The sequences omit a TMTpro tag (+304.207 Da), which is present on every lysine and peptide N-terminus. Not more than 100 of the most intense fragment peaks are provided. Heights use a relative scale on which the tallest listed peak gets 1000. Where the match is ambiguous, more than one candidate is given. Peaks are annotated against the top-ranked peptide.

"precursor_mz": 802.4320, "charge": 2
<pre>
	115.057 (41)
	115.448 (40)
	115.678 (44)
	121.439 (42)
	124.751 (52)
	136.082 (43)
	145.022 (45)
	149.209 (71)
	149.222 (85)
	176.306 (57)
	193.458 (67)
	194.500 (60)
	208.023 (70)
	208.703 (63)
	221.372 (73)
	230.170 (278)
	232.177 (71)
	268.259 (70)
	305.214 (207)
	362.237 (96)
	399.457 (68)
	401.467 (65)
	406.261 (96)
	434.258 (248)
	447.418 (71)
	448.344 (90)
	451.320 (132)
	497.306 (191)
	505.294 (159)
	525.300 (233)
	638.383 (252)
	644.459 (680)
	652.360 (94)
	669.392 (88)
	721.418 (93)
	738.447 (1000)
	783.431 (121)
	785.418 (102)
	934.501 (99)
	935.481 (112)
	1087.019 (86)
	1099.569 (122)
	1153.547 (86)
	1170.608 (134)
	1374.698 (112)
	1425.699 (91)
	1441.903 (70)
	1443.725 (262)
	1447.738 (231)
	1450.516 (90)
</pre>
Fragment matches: 451.320 [y1] | 669.392 [y2] | 783.431 [y3] | 1099.569 [y6] | 1170.608 [y7] | 434.258 [b1] | 505.294 [b2] | 935.481 [b6] | 1153.547 [b7] | 652.360 [y2-NH3] | 406.261 [a1] | 305.214 [intact tag]
Best hit: EASQTNW(+31.99)K 0.90
PTMs: dioxidation on W7; Error: -0.3 ppm; Share of listed intensity explained: 23%; Source protein: Titin (Ttn, A2ASS6); Protein's organism: Mus musculus; Residues the ladder does not order: S3-T5

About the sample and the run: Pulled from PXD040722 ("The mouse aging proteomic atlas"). Species sampled: Mus musculus. Recorded for this sample: strain: C57BL/6J; genotype: wild type; mixed in run: ages 6, 15, 24 and 30 months. Cleavage enzyme: trypsin. Spectra were acquired on Orbitrap Fusion Lumos.